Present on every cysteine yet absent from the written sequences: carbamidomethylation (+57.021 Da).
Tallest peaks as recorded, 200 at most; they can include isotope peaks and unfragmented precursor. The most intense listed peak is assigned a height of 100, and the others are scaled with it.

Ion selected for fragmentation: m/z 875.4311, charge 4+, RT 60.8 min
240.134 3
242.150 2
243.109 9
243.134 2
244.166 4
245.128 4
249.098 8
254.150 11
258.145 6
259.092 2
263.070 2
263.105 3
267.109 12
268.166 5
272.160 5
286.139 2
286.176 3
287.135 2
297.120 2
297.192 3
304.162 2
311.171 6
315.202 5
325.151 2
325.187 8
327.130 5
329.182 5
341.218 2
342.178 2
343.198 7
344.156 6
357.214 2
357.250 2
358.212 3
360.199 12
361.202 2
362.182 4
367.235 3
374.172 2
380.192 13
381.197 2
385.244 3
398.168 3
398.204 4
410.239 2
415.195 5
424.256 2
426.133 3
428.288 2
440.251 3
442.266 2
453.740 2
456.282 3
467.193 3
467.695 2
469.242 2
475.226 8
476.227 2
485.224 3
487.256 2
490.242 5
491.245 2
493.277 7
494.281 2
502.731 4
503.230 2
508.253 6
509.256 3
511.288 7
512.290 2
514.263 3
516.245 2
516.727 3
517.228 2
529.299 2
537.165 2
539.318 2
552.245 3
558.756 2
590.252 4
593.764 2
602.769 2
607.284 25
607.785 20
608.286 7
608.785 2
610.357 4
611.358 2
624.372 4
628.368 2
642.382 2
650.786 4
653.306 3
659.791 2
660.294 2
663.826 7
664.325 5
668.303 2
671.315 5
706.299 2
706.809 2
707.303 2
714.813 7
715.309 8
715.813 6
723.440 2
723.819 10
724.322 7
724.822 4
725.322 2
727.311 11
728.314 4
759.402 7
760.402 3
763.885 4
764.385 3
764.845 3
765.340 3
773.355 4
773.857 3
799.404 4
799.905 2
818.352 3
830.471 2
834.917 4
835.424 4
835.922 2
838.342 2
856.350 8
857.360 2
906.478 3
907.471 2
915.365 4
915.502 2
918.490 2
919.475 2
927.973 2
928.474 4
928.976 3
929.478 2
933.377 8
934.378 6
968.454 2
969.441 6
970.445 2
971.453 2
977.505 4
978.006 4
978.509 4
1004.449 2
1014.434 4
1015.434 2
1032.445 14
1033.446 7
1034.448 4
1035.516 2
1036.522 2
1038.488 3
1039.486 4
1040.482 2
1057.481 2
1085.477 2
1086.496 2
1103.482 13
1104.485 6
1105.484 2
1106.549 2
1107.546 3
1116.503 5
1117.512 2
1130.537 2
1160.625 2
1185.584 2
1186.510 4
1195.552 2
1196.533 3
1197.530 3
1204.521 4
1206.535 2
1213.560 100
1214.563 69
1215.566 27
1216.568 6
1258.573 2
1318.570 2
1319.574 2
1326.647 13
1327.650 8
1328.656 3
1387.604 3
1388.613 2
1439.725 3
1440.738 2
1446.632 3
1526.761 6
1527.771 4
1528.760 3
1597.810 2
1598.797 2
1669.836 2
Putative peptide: EHIQYM(+15.99)DVATNQVVSVAASLIPFLEHDDANR, probability 99%
Modifications: oxidation on M6 | Calculated monoisotopic mass: 3497.6885 Da | Error: +1.9 ppm | Source protein: DNA-directed RNA polymerase subunit beta (rpoB, B6ENR3) | Protein positions: 648-678 | Protein's organism: Aliivibrio salmonicida
What each peak is: 360.199 (y3), 475.226 (y4), 590.252 (y5), 727.311 (y6), 243.109 (y6³⁺), 856.350 (y7), 969.441 (y8), 485.224 (y8²⁺), 1116.503 (y9), 558.756 (y9²⁺), 1213.560 (y10), 607.284 (y10²⁺), 1326.647 (y11), 663.826 (y11²⁺), 1439.725 (y12), 1526.761 (y13), 763.885 (y13²⁺), 1597.810 (y14), 799.404 (y14²⁺), 834.917 (y15²⁺), 927.973 (y17²⁺), 977.505 (y18²⁺), 267.109 (b2), 380.192 (b3), 508.253 (b4), 671.315 (b5), 818.352 (b6), 933.377 (b7), 467.193 (b7²⁺), 1032.445 (b8), 516.727 (b8²⁺), 1103.482 (b9), 552.245 (b9²⁺), 1204.521 (b10), 602.769 (b10²⁺), 1318.570 (b11), 659.791 (b11²⁺), 1446.632 (b12), 723.819 (b12²⁺), 773.355 (b13²⁺), 838.342 (y7-H2O), 1195.552 (y10-H2O), 1196.533 (y10-NH3), 249.098 (b2-H2O), 362.182 (b3-H2O), 490.242 (b4-H2O), 653.306 (b5-H2O), 915.365 (b7-H2O), 968.454 (b8-CH4SO), 1014.434 (b8-H2O), 1039.486 (b9-CH4SO), 1085.477 (b9-H2O), 1186.510 (b10-H2O), 593.764 (b10-H2O²⁺), 650.786 (b11-H2O²⁺), 714.813 (b12-H2O²⁺), 715.309 (b12-NH3²⁺), 764.845 (b13-NH3²⁺), 1004.449 (a8), 240.134 (internal SVA-H2O), 242.150 (internal IQ), 243.134 (internal LE), 245.128 (internal PF), 254.150 (internal VAT-H2O), 258.145 (internal SVA), 263.070 (internal M(+15.99)D), 268.166 (internal VVS-H2O), 272.160 (internal VAT), 286.139 (internal DVA), 286.176 (internal VVS), 287.135 (internal ATN), 329.182 (internal SVAA), 342.178 (internal NQV), 343.198 (internal AASL), 344.156 (internal TNQ), 357.214 (internal VSVA), 358.212 (internal IPF), 385.244 (internal VVSV), 415.195 (internal ATNQ), 426.133 (internal YM(+15.99)D), 487.256 (internal PFLE), 361.202 (y3+i), 381.197 (b3+i), 467.695 (b7²⁺+i), 476.227 (y4+i), 491.245 (b4-H2O+i), 509.256 (b4+i), 517.228 (b8²⁺+i), 607.785 (y10²⁺+i), 608.286 (y10²⁺+2i), 608.785 (y10²⁺+3i), 660.294 (b11²⁺+i), 664.325 (y11²⁺+i), 715.813 (b12-NH3²⁺+i), 724.322 (b12²⁺+i), 724.822 (b12²⁺+2i), 725.322 (b12²⁺+3i), 728.314 (y6+i), 764.385 (y13²⁺+i), 765.340 (b13-NH3²⁺+i), 773.857 (b13²⁺+i), 799.905 (y14²⁺+i), 835.424 (y15²⁺+i), 835.922 (y15²⁺+2i), 857.360 (y7+i), 928.474 (y17²⁺+i), 928.976 (y17²⁺+2i), 929.478 (y17²⁺+3i), 934.378 (b7+i), 970.445 (y8+i), 971.453 (y8+2i), 978.006 (y18²⁺+i), 978.509 (y18²⁺+2i), 1015.434 (b8-H2O+i), 1033.446 (b8+i), 1034.448 (b8+2i), 1040.482 (b9-CH4SO+i), 1104.485 (b9+i), 1105.484 (b9+2i), 1117.512 (y9+i), 1197.530 (y10-NH3+i), 1214.563 (y10+i), 1215.566 (y10+2i), 1216.568 (y10+3i), 1319.574 (b11+i), 1327.650 (y11+i), 1328.656 (y11+2i), 1440.738 (y12+i), 1527.771 (y13+i)

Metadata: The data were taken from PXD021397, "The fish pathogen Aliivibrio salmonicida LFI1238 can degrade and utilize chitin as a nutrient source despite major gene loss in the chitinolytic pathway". The biological material was derived from Aliivibrio salmonicida LFI1238. Sample details: strain: LFI1238; medium: minimal medium with 1% beta-chitin as sole carbon source; time: mid-exponential phase. The digest was prepared with trypsin. Spectra were acquired by HCD fragmentation; the instrument was Q Exactive.